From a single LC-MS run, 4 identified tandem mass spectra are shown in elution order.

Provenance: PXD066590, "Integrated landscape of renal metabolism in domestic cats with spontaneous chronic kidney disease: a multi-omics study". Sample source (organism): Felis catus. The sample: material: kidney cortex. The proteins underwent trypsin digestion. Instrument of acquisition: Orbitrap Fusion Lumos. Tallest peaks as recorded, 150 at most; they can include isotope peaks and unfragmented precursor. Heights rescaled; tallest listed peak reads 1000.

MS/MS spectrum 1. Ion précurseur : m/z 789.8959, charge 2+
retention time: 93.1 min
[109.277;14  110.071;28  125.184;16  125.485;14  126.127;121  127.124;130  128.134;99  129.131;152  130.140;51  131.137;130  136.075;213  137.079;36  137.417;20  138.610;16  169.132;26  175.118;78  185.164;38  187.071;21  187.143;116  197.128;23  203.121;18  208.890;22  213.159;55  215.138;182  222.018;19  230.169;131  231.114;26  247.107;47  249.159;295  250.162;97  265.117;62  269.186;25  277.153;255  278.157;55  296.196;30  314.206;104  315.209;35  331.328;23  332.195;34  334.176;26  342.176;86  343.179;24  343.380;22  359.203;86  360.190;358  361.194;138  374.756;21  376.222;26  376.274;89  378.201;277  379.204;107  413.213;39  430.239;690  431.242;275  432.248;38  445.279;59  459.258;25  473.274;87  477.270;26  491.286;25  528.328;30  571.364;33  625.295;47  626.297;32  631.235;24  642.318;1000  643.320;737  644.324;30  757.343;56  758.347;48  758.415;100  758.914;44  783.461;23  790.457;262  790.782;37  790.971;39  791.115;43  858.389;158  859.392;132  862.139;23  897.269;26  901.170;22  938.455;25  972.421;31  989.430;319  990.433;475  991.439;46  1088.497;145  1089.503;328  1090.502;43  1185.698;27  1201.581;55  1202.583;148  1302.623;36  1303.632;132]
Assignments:
ion	m/z
y1	175.118
y3	359.203
y4	430.239
y6	642.318
y7	757.343
y8	858.389
y9	989.430
y10	1088.497
y11	1201.581
y12	1302.623
b2	277.153
b3	378.201
b4	491.286
y3-NH3	342.176
y4-NH3	413.213
y6-NH3	625.295
b3-H2O	360.190
b4-H2O	473.274
a2	249.159
internal LV-CO	185.164
internal DA	187.071
internal TL-CO	187.143
internal TL-H2O	197.128
internal VM-CO	203.121
internal LV	213.159
internal TL	215.138
internal VM	231.114
internal YT-H2O	247.107
internal YT	265.117
internal TLV-H2O	296.196
internal TLV	314.206
internal YTLV	477.270
imm(Y)	136.075
tag reporter	126.127
tag reporter	127.124
tag reporter	128.134
tag reporter	129.131
tag reporter	130.140
tag reporter	131.137
imm(Y) 13C	137.079
a2 13C	250.162
b2 13C	278.157
internal TLV 13C	315.209
y3-NH3 13C	343.179
b3-H2O 13C	361.194
b3 13C	379.204
y4 13C	431.242
y4 13C2	432.248
y6-NH3 13C	626.297
y6 13C	643.320
y6 13C2	644.324
y7 13C	758.347
y8 13C	859.392
Peptide candidates:
* LYTLVMTDPDAPSR (prob. 99%)
Elemental formula: C69H111N17O23S | Theoretical neutral mass: 1577.7759 Da | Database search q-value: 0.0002 | Organism: Felis catus

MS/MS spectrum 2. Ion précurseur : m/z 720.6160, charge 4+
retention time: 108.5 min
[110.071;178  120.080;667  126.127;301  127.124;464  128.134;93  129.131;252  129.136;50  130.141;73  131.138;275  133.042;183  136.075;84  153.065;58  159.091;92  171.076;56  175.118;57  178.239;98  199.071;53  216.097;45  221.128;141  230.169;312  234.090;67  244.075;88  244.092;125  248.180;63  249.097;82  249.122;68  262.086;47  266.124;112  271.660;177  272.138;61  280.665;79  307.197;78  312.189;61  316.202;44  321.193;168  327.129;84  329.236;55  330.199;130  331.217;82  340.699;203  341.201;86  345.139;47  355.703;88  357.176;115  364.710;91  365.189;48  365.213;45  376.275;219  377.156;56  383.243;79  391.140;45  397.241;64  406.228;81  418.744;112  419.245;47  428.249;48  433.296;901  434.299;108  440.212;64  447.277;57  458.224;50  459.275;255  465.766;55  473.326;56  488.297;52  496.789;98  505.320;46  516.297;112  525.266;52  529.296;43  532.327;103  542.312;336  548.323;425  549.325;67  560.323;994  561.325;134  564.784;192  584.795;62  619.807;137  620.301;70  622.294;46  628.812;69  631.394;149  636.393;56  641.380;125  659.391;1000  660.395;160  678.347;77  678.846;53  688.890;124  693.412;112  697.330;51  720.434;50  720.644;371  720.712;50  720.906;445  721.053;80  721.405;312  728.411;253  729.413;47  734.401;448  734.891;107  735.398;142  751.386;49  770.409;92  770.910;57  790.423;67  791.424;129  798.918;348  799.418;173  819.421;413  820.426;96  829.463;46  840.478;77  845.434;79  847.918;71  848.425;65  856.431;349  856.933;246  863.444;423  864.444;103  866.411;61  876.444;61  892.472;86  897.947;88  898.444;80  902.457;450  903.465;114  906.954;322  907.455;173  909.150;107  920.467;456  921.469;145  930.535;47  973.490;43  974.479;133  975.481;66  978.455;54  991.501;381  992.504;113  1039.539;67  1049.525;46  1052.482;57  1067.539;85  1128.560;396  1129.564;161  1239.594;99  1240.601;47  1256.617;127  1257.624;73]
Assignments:
ion	m/z
y1	376.275
y2	433.296
y3	548.323
y4	734.401
y5	863.444
y6	991.501
y7	1128.560
y7++	564.784
y8	1256.617
y8++	628.812
y9++	678.347
y10++	734.891
y11++	770.409
y12++	798.918
y13++	856.431
y14++	906.954
b1	331.217
b2	459.275
b3	560.323
b4	659.391
b5	819.421
b6	920.467
b7	1067.539
y5-H2O	845.434
y6-H2O	973.490
y6-NH3	974.479
y8-NH3	1239.594
y8-H2O++	619.807
y8-NH3++	620.301
y13-NH3++	847.918
y14-H2O++	897.947
b3-H2O	542.312
b4-H2O	641.380
b6-H2O	902.457
b7-H2O	1049.525
a3	532.327
a4	631.394
a5	791.424
a6	892.472
a7	1039.539
internal TF-CO	221.128
internal C[+57.0215]T-CO	234.090
internal C[+57.0215]T-H2O	244.075
internal N[+0.9840]GA	244.092
internal TF	249.122
internal C[+57.0215]T	262.086
internal QH	266.124
internal TN[+0.9840]GA	345.139
internal N[+0.9840]GAL	357.176
internal VQH	365.189
imm(H)	110.071
imm(F)	120.080
imm(C(cam))	133.042
imm(W)	159.091
tag ion	230.169
tag reporter	126.127
tag reporter	127.124
tag reporter	128.134
tag reporter	129.131
tag reporter	129.136
tag reporter	130.141
tag reporter	131.138
y2 13C	434.299
y3 13C	549.325
b3 13C	561.325
b4 13C	660.395
y9++ 13C	678.846
y10++ 13C	735.398
y11++ 13C	770.910
y12++ 13C	799.418
b5 13C	820.426
y13-NH3++ 13C	848.425
y13++ 13C	856.933
y5 13C	864.444
y14-H2O++ 13C	898.444
b6-H2O 13C	903.465
y14++ 13C	907.455
b6 13C	921.469
y6-NH3 13C	975.481
y6 13C	992.504
y7 13C	1129.564
y8-NH3 13C	1240.601
y8 13C	1257.624
Peptide candidates:
* [+229.1629]-TQTVC[+57.0215]TFTN[+0.9840]GALVQHQEWDGK[+229.1629] (prob. 90%)
Elemental formula: C120[13C]8H197N31[15N]2O40S | Theoretical neutral mass: 2878.4325 Da

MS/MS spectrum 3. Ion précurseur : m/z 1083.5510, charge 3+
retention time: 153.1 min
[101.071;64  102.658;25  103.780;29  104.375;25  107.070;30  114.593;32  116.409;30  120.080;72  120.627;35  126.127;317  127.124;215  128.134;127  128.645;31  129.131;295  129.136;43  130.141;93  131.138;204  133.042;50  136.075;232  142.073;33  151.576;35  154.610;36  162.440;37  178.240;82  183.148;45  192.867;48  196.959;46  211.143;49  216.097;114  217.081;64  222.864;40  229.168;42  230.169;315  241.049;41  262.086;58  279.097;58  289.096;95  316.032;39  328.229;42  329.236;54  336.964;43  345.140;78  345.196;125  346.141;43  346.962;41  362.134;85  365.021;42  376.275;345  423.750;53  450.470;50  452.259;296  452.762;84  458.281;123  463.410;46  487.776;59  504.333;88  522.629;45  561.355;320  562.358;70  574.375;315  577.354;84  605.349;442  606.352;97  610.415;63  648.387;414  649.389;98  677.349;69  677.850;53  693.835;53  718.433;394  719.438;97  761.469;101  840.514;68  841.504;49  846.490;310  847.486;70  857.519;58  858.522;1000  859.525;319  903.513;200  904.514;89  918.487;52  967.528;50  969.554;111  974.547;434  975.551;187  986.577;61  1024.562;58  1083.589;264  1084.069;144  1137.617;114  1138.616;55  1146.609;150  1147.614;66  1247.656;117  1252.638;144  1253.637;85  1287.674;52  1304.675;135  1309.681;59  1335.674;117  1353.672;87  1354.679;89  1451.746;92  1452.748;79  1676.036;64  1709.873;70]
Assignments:
ion	m/z
y1	376.275
y2	504.333
y3	561.355
y4	648.387
y5	761.469
y6	858.522
y7	986.577
y8	1146.609
y9	1247.656
y10	1304.675
y11	1451.746
b1	345.196
b2	458.281
b3	605.349
b4	718.433
b5	846.490
b6	903.513
b7	974.547
b8	1137.617
b9	1252.638
b10	1353.672
y6-H2O	840.514
y6-NH3	841.504
y7-NH3	969.554
b10-H2O	1335.674
a3	577.354
internal PL-CO	183.148
internal PL	211.143
internal SQ	216.097
internal DT	217.081
internal TC[+57.0215]	262.086
internal YD	279.097
internal C[+57.0215]Q	289.096
internal SQE	345.140
imm(Q)	101.071
imm(F)	120.080
imm(C(cam))	133.042
imm(Y)	136.075
tag ion	230.169
tag reporter	126.127
tag reporter	127.124
tag reporter	128.134
tag reporter	129.131
tag reporter	129.136
tag reporter	130.141
tag reporter	131.138
y3 13C	562.358
b3 13C	606.352
y4 13C	649.389
b4 13C	719.438
b5 13C	847.486
y6 13C	859.525
b6 13C	904.514
b7 13C	975.551
b8 13C	1138.616
y8 13C	1147.614
b9 13C	1253.637
b10 13C	1354.679
y11 13C	1452.748
Peptide candidates:
* [+229.1629]-DLFIQGAYDTVSQEFGTC[+57.0215]QPLSGQK[+229.1629] at M+1 (prob. 99%)
Elemental formula: C138[13C]8H225N33[15N]2O46S | Theoretical neutral mass: 3246.6273 Da | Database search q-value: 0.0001 | Organism: Felis catus

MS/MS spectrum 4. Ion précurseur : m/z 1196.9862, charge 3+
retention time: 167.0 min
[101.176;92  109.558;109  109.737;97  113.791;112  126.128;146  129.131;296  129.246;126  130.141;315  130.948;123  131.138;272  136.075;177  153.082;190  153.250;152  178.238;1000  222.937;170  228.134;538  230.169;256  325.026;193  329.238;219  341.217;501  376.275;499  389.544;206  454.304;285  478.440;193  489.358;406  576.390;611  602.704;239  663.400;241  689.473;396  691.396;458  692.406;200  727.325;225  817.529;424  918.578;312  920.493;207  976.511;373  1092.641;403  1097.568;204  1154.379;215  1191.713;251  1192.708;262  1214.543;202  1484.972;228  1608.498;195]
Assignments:
ion	m/z
y1	376.275
y2	489.358
y3	576.390
y4	689.473
y6	817.529
y7	918.578
y9	1092.641
y10	1191.713
b2	228.134
b3	341.217
b4	454.304
tag ion	230.169
tag reporter	126.128
tag reporter	129.131
tag reporter	130.141
tag reporter	131.138
y10 13C	1192.708
Peptide candidates:
* NILIATGSEVTPFPGITIDEDTIVSSTGALSLK[+229.1629] (prob. 90%)
Elemental formula: C157[13C]4H267N36[15N]O54 | Theoretical neutral mass: 3587.9389 Da | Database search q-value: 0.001 | Organism: Felis catus